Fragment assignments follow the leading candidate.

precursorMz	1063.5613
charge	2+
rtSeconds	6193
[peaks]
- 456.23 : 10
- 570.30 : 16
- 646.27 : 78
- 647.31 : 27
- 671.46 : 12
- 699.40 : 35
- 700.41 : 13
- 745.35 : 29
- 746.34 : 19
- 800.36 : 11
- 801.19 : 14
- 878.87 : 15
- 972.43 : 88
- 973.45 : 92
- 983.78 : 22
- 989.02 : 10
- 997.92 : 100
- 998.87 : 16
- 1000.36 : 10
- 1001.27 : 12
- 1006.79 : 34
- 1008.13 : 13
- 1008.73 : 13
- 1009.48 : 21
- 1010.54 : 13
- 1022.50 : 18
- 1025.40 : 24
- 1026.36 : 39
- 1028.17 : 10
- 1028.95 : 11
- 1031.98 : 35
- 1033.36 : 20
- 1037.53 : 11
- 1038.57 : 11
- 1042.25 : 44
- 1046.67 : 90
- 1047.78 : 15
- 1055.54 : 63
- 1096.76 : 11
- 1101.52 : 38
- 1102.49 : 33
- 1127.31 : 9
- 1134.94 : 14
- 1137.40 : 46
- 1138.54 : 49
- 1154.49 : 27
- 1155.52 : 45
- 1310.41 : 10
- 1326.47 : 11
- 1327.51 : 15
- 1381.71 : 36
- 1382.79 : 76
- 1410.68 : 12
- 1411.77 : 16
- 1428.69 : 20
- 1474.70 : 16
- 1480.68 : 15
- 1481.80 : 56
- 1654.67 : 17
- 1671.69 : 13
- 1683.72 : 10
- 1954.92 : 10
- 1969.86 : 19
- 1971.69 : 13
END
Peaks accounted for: 1025.40 (y6) | 1154.49 (y7) | 1326.47 (y9) | 456.23 (b2) | 570.30 (b3) | 699.40 (b4) | 800.36 (b5) | 972.43 (b7) | 1101.52 (b8) | 997.92 (b13^2) | 1410.68 (y10-17) | 1327.51 (b10-18) | 1055.54 (prec-17^2) | 700.41 (b4 isotope) | 1102.49 (b8 isotope)
Proposed peptides:
  (+229.16)-LLNETGDEPFQYK(+229.16)N, probability 0.99
Mods: a TMT 6/10/11-plex tag on the N-terminus and a TMT 6/10/11-plex tag on K13
Precursor mass error: -0.8 ppm
Bonds covered: 7 of 13
Precursor neutral mass: 2125.108 Da

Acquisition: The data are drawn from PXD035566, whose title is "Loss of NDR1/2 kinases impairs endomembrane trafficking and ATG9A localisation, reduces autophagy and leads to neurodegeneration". The specimen is from Mus musculus. Sample details: strain: C57BL/6J background; material: hippocampus; time: postnatal day 20; extract: total proteome (phospho-enrichment flow-through), high-pH reversed-phase fraction; tmt mix: 5 control and 5 Ndr1/2 double knockout hippocampi; fraction: high-pH fraction 4. Enzymatic digestion was performed using trypsin. MS/MS on Orbitrap Eclipse, fragmentation by CID. Fragment masses are of low resolution, good to about 0.5 m/z.